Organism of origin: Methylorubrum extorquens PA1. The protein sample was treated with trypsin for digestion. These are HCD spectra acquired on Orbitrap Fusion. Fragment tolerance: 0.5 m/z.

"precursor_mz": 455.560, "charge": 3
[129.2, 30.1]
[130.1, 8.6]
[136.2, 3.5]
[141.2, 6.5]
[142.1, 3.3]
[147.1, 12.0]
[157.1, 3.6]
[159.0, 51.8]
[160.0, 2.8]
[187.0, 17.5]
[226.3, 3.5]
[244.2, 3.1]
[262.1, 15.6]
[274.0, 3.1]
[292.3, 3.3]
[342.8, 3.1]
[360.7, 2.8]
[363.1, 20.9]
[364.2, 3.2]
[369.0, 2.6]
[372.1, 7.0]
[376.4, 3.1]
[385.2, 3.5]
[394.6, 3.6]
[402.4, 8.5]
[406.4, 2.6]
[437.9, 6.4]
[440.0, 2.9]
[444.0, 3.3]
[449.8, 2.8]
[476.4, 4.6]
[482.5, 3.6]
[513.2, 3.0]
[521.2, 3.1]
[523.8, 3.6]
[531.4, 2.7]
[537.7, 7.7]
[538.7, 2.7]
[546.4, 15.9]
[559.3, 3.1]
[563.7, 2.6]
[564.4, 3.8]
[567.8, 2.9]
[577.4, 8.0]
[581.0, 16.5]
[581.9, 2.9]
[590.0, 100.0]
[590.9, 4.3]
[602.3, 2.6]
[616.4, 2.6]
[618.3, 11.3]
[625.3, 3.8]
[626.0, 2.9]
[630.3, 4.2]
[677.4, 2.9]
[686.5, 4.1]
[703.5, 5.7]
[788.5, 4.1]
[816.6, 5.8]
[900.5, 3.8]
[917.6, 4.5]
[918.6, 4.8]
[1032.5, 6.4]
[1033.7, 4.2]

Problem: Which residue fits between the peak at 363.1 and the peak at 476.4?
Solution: Peak-to-peak difference 113.3; matches leucine or isoleucine (L/I), residue mass 113.1.

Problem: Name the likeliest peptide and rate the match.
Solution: DASQRTETITDK (prob. 99%)

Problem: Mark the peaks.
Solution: y1 147.1 | y2 262.1 | y3 363.1 | y4 476.4 | y5 577.4 | y8²⁺ 482.5 | y9²⁺ 546.4 | y10²⁺ 590.0 | y11²⁺ 625.3 | b2 187.0 | b3 274.0 | b4 402.4 | b7 788.5 | y1-H2O 129.2 | y2-H2O 244.2 | y5-H2O 559.3 | y10-H2O²⁺ 581.0 | b4-NH3 385.2 | a2 159.0 | y3+i 364.2

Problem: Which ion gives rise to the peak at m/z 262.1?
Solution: The peak at m/z 262.1 comes from y2, that is, the last 2 residues (DK), charge 1+.

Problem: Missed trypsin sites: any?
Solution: Missed cleavages: 1; C-terminal to R5.

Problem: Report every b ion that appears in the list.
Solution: b2, b3, b4 and b7.